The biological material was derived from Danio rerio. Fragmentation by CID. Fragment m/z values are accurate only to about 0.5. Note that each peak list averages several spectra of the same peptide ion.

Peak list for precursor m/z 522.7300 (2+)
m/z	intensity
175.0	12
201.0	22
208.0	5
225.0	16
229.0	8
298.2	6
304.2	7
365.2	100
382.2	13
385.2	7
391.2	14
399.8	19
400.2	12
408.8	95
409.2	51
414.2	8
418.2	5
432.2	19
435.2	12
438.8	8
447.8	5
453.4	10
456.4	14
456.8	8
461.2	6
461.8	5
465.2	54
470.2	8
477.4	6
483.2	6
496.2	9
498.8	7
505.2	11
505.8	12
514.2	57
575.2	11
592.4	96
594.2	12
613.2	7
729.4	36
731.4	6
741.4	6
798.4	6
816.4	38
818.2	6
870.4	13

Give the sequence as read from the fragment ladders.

The precursor at m/z 522.7300, charge 2+, has a neutral mass of 1043.445 Da.

y series | from C-terminus | start H2O + H+ (19.018):
y1 175.0: +156.0 = R
y2 304.2: +129.2 = E
y3 432.2: +128.0 = K/Q
y ion 592.4: +160.2 = possibly C + G (order not shown)
y ion 729.4: +137.0 = H
y ion 816.4: +87.0 = S
Whole peptide (MH+) minus the last y ion: 228.1 = possibly D + L/I, or E + V, or M + P, or N + N (order not shown)

b ions: N-terminus first, starting mass one proton (1.007):
b2 229.0: +228.0 = possibly D + L/I, or E + V, or M + P, or N + N (order not shown)
b4 453.4: +224.4 = possibly H + S (order not shown)
b ion 613.2: +159.8 = possibly C + G (order not shown)
b ion 741.4: +128.2 = K/Q
b ion 870.4: +129.0 = E
Last b ion to whole peptide (MH+, less water): 156.0 = R

Result: (228.0 Da)SH(159.8 Da)(K/Q)ER, incomplete where a mass is shown.

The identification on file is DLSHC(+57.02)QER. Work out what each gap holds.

- DL: calculated 228.111, observed 228.0
- C(+57.02): calculated 160.031, observed 159.8
Calculated mass 1043.445 Da; observed 1043.445 Da.

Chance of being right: 0.99
Peak identities: 365.2 y5^2+, 592.4 y4, 408.8 y6^2+, 514.2 precursor-H2O^2+, 465.2 y7^2+, 816.4 y6, 729.4 y5, 201.0 a2, 432.2 y3, 399.8 y6-H2O^2+, 456.4 y7-H2O^2+, 870.4 b7, 435.2 b4-H2O, 175.0 y1, 575.2 y4-NH3, 453.4 b4, 229.0 b2, 414.2 y3-H2O, 613.2 b5, 304.2 y2, 798.4 y6-H2O, 741.4 b6, 298.2 b3-H2O